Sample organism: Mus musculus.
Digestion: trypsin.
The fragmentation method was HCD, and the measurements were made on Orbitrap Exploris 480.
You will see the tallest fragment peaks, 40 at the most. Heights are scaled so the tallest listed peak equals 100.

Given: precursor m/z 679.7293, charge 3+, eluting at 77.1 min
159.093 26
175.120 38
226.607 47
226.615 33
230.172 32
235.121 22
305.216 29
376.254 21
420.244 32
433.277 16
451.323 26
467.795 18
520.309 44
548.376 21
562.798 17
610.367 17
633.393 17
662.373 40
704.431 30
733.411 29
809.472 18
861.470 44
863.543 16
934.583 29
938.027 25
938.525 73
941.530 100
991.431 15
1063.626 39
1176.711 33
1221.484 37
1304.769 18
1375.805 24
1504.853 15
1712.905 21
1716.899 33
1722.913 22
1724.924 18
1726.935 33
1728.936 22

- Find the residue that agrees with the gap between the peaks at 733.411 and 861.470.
  It works out to 128.059, which fits glutamine (Q) (residue mass 128.059).

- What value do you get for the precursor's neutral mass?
  It comes to 2036.166 Da, via (m/z − 1.00728) × 3.

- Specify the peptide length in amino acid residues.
  Peptide length = 13 residues.

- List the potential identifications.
  [+304.2071]-DLEAQIEAANK[+304.2071]AR
ID confidence: very high, 99%

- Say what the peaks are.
  175.12 [y_1], 863.54 [y_5], 934.58 [y_6], 467.80 [y_6(2+)], 1063.63 [y_7], 1176.71 [y_8], 1304.77 [y_9], 1375.81 [y_10], 1504.85 [y_11], 809.47 [y_12(2+)], 420.24 [b_1], 662.37 [b_3], 733.41 [b_4], 861.47 [b_5], 305.22 [intact tag]

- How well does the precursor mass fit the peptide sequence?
  Theory gives m/z 679.7243; the error is then +7.3 ppm.

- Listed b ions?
  b1, b3, b4 and b5.

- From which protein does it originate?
  Myosin-10 (Myh10, Q61879), residues 1628 to 1640.